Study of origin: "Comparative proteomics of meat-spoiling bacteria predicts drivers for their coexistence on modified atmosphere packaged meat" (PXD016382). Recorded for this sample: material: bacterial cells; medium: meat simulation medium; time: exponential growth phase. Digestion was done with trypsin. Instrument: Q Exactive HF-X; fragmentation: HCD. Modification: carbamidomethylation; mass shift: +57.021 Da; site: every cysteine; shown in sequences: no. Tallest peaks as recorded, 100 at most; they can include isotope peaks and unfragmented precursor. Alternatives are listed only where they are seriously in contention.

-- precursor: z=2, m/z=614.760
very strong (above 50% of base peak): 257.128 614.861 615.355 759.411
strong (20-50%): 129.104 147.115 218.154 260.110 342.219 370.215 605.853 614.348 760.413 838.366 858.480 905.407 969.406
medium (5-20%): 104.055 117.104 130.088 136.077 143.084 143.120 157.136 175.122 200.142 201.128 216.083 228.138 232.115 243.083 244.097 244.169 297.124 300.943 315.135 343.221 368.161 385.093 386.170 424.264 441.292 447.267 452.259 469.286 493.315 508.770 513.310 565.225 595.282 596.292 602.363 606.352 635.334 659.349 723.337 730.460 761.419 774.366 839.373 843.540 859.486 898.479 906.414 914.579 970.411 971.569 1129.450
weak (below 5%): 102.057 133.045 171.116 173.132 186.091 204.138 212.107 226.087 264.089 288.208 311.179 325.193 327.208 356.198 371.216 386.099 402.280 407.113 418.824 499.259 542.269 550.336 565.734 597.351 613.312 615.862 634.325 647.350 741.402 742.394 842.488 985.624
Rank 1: VCMDQCM[+15.9949]IR
Match confidence: 90%
Elemental formula: C46H81N15O16S4
Explained intensity: 16%
Identified fragments:
* 175.122 = y1
* 288.208 = y2
* 595.282 = y4
* 723.337 = y5
* 838.366 = y6
* 969.406 = y7
* 1129.450 = y8
* 565.225 = y8^2
* 260.110 = b2
* 774.366 = y6-64
* 905.407 = y7-64
* 232.115 = a2
* 104.055 = immonium M
* 133.045 = immonium C(cam)
* 839.373 = y6+i
* 906.414 = y7-64+i
* 970.411 = y7+i
Further peaks fit a co-eluting peptide: ENAALKAEAIAK (2+), giving y1 147.115, y2 218.154, b2 244.097, b3 315.135, b4 386.170, y4 402.280, b5 499.259, y6 602.363, y7 730.460, y8 843.540, b9 898.479, y9 914.579, y10 985.624